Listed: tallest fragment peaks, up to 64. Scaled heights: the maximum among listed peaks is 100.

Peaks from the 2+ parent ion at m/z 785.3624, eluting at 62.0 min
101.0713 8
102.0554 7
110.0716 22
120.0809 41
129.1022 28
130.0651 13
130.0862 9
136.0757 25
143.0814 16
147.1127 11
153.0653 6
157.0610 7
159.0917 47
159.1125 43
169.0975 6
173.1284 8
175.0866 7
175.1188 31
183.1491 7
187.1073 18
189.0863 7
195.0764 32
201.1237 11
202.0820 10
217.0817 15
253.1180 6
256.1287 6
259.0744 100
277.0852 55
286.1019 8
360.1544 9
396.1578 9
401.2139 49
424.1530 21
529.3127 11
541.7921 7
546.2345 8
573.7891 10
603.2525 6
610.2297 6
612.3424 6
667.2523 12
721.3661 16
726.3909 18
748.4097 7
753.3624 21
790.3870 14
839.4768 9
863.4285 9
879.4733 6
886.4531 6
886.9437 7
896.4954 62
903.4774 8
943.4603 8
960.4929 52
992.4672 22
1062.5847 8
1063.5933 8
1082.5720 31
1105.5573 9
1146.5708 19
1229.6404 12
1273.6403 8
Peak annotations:
ion	m/z
b2-H2O+	259.0744
y8-CH4SO+	896.4954
b2+	277.0852
y8+	960.4929
y3+	401.2139
immonium W	159.0917
immonium F	120.0809
y1+	175.1188
y9-CH4SO+	1082.5720
b3+	424.1530
precursor-CH4SO++	753.3624
y9+	1146.5708
y6-CH4SO+	726.3909
y6+	790.3870
b5+	667.2523
y10-CH4SO+	1229.6404
y4+	529.3127
y9++	573.7891
y7-CH4SO+	839.4768
b3-CH4SO+	360.1544
a3+	396.1578
y8-NH3+	943.4603
b4-CH4SO+	546.2345
y7+	903.4774
y9-CH4SO++	541.7921
a1+	102.0554
b5-CH4SO+	603.2525
y5-CH4SO+	612.3424
b4+	610.2297
Candidate: (+42.01)-SM(+15.99)FWGLNM(+15.99)KPER 99%
Chemical formula: C69H104N18O20S2
Monoisotopic mass: 1568.7116 Da
Mass error: -0.8 ppm
Explained intensity: 61%
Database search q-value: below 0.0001
Observed mass: 1568.710 Da

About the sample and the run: This one is from Drosophila melanogaster. Proteolysis was carried out with trypsin. Fragmentation by HCD; spectra measured on Q Exactive.